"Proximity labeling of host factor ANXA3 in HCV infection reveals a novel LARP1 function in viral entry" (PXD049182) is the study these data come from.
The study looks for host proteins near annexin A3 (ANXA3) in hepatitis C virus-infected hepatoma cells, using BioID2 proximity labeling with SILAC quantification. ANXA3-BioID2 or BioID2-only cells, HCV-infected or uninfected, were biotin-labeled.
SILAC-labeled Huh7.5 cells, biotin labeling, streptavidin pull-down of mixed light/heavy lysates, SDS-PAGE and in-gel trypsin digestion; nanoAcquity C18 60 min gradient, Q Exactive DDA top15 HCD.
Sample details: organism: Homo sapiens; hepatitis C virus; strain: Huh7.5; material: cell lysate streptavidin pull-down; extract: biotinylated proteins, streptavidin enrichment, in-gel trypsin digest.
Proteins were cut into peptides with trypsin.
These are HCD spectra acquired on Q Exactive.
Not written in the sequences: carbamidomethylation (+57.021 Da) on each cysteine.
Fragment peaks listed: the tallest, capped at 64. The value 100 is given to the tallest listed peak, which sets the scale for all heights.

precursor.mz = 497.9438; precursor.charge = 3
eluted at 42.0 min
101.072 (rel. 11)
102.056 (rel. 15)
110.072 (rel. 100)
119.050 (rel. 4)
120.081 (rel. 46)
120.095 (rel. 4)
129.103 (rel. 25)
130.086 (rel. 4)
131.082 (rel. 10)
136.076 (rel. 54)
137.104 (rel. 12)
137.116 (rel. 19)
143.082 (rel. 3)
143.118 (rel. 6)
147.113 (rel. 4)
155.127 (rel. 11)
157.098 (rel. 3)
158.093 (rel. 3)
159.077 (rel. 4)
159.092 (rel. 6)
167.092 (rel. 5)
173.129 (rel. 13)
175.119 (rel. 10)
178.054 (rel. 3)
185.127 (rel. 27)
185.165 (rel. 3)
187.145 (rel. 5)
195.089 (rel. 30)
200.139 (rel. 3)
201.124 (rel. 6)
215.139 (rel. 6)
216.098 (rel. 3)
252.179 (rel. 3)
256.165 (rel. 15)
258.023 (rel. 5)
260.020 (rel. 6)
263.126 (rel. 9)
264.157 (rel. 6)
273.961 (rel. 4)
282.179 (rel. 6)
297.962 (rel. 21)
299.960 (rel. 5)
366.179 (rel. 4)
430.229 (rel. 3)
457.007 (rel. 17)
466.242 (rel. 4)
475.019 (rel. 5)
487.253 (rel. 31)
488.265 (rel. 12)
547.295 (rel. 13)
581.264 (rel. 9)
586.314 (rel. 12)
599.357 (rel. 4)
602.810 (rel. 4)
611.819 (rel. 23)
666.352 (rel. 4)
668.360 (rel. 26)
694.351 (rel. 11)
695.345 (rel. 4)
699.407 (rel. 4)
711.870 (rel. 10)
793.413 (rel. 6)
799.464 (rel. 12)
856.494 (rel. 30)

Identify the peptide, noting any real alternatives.
SQIHDIVLVGGSTR(+10) - very strong

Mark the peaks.
185.127 = y1, 430.229 = y4, 487.253 = y5, 586.314 = y6, 699.407 = y7, 216.098 = b2, 466.242 = b4, 581.264 = b5, 694.351 = b6, 793.413 = b7, 666.352 = a6, 366.179 = IHD internal, 101.072 = immonium Q, 110.072 = immonium H

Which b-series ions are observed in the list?
b2, b4, b5, b6 and b7.